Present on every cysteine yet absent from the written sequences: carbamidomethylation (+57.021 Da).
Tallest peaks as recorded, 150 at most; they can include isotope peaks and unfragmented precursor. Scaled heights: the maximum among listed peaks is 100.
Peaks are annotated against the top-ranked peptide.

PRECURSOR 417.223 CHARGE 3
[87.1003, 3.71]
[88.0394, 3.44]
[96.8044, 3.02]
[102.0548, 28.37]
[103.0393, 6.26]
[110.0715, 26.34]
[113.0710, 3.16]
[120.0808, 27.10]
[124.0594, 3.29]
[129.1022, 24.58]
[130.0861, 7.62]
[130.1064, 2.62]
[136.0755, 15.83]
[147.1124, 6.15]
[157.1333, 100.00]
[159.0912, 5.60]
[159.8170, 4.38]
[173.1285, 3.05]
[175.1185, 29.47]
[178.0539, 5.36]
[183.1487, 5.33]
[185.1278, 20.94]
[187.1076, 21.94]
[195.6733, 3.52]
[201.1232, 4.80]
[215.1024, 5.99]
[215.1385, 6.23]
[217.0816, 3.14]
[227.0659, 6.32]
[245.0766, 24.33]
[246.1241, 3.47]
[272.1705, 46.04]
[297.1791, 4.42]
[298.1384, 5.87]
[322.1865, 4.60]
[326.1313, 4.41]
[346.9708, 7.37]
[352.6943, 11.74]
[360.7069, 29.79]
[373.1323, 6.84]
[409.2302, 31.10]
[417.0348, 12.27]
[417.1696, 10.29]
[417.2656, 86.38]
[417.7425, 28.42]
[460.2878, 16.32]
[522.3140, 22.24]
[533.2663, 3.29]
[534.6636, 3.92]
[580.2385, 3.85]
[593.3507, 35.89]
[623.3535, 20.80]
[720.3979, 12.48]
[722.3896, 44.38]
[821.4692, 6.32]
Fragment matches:
88.0394,imm D
102.0548,imm E
110.0715,imm H
157.1333,a2
175.1185,y1
185.1278,b2
187.1076,int DV-28
215.1024,int DV
217.0816,int ED-28
227.0659,int ED-18
245.0766,int ED
272.1705,y2
297.1791,y5^2
322.1865,int ALH
352.6943,y6-18^2
409.2302,y3
522.3140,y4
533.2663,y9^2
593.3507,y5
722.3896,y6
Proposed sequence: ALEDVEALHPR, 0.99
Monoisotopic mass: 1248.6463 Da
Bond coverage: 7 of 10
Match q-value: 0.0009
Protein: Repulsive guidance molecule B (RGMB, Q6NW40)
Protein's organism: Homo sapiens
Neutral mass: 1248.647 Da
Specificity: one end was not made by the enzyme

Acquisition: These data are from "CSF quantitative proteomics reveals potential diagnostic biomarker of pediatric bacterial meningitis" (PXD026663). Species: Homo sapiens. The sample: material: cerebrospinal fluid. Protease used: trypsin. The mass spectrometer was Q Exactive. Fragments with a clear isotope pattern were recalculated as singly charged ions.